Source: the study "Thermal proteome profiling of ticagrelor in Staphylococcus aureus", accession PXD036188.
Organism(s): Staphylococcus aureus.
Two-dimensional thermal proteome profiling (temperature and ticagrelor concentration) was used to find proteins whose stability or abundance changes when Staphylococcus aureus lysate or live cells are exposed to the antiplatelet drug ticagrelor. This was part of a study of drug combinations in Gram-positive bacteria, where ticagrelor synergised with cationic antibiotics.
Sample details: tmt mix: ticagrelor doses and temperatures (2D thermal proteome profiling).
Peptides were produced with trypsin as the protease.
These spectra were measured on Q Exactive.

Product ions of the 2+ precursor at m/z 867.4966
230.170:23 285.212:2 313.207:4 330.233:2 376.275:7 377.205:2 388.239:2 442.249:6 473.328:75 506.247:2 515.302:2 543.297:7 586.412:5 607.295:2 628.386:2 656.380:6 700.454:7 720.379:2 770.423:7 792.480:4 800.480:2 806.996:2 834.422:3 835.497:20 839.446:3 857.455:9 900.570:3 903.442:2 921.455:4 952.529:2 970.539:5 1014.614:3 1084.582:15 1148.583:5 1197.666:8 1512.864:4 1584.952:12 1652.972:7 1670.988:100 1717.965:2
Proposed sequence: [TMT6plex]-M[Oxidation]ETLNSINIPK[TMT6plex] (almost certain, 99%)
Modifications: a TMT 6/10/11-plex tag on the N-terminus, oxidation on M1 and a TMT 6/10/11-plex tag on K11
Elemental formula: C70[13C]8H134N16[15N]2O23S
Precursor mass error: -0.7 ppm
Matched intensity: 60%
Bonds covered: 10 of 10
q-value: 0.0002
Residues the ladder does not order: none
Fragment assignments: 473.328 y2; 230.170 cleaved tag; 835.497 precursor-CH4SO²⁺; 1084.582 b8-CH4SO; 857.455 b6-CH4SO; 1197.666 b9-CH4SO; 700.454 y4; 376.275 y1; 543.297 b3-CH4SO; 770.423 b5-CH4SO; 442.249 b2-CH4SO; 656.380 b4-CH4SO; 586.412 y3; 970.539 b7-CH4SO; 1148.583 b8; 921.455 b6; 1014.614 y7; 900.570 y6; 834.422 b5; 377.205 b1; 607.295 b3; 506.247 b2; 720.379 b4; 903.442 b6-H2O